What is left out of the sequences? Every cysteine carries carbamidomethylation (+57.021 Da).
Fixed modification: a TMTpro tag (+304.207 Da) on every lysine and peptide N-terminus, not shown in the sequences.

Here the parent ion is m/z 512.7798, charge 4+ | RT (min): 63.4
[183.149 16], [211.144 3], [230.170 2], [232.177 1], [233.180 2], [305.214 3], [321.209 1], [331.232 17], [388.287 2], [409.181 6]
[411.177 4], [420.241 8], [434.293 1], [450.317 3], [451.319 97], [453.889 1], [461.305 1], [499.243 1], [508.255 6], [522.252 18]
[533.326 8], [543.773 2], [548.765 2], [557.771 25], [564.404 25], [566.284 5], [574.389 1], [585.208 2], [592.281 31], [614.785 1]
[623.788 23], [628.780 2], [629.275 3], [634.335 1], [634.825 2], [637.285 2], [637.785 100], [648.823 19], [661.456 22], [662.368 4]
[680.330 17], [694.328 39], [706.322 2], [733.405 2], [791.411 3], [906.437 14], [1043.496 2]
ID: DLEEDHACIPIK
Certainty: confident, 99%
Mods: only the fixed ones; Elemental formula: C77[13C]14H148N18[15N]4O28S; Backbone bonds with an ion: 11 of 11; Taxon: Mus musculus
Matched peaks:
183.149 → int(IP-CO)
211.144 → int(IP)
305.214 → whole tag
331.232 → y3^2+
420.241 → b1
434.293 → y1-NH3
451.319 → y1
522.252 → b6^2+
533.326 → b2
548.765 → b7-H2O^2+
557.771 → b7^2+
564.404 → y2
628.780 → b8-H2O^2+
637.785 → b8^2+
661.456 → y3
662.368 → b3
694.328 → b9^2+
791.411 → b4
906.437 → b5
1043.496 → b6

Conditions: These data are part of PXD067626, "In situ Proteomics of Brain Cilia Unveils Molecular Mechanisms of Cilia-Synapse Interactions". The origin of the sample is Mus musculus. Sample details: extract: streptavidin-enriched biotinylated proteins; fraction: fraction 2. Protease for the digest: trypsin. Fragmentation used: HCD.